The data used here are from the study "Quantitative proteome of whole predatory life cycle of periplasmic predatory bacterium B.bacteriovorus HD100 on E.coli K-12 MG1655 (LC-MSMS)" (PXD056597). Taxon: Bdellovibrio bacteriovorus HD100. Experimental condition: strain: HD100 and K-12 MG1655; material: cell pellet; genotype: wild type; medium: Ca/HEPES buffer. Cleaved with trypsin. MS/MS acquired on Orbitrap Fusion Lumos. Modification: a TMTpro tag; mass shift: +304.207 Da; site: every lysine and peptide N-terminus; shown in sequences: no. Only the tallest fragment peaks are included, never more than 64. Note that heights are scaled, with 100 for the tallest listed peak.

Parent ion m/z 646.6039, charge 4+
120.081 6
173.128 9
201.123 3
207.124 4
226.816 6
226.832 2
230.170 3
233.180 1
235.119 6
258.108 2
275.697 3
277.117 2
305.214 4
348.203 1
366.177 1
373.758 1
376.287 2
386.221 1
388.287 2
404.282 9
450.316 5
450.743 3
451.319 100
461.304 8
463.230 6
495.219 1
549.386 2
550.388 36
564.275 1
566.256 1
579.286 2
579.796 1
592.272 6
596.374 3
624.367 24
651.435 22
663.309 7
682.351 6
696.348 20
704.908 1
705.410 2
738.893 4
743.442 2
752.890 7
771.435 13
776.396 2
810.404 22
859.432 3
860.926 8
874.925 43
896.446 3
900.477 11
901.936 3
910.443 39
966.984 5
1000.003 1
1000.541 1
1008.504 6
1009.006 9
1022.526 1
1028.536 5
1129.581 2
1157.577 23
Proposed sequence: VGYFEQEPHLDEALTVK
Confidence: 99%
Mods: only the fixed ones | Molecular formula: C106[13C]14H185N23[15N]4O35 | Calculated mass: 2582.3877 Da | Error: -0.5 ppm | Bonds covered: 15 of 16 | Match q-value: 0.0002 | Organism: Bdellovibrio bacteriovorus
Fragment ions: 120.081 = imm F, 173.128 = int(TV-CO), 201.123 = int(TV), 207.124 = int(PH-CO), 235.119 = int(PH), 258.108 = int(EQ), 275.697 = y2 2+, 277.117 = int(FE), 305.214 = cleaved tag, 348.203 = int(PHL), 366.177 = int(HLD), 373.758 = y4-H2O 2+, 376.287 = a1, 404.282 = b1, 451.319 = y1, 461.304 = b2, 463.230 = int(PHLD), 495.219 = int(HLDE), 550.388 = y2, 592.272 = int(PHLDE), 596.374 = a3, 624.367 = b3, 651.435 = y3, 663.309 = int(PHLDEA), 696.348 = b9 2+, 704.908 = y10-H2O 2+, 705.410 = y10-H2O 2+ iso1, 743.442 = a4, 752.890 = b10 2+, 771.435 = b4, 810.404 = b11 2+, 874.925 = b12 2+, 900.477 = b5, 901.936 = b13-NH3 2+, 910.443 = b13 2+, 966.984 = b14 2+, 1000.541 = a6, 1008.504 = b15-H2O 2+, 1009.006 = b15-H2O 2+ iso1, 1028.536 = b6, 1129.581 = a7, 1157.577 = b7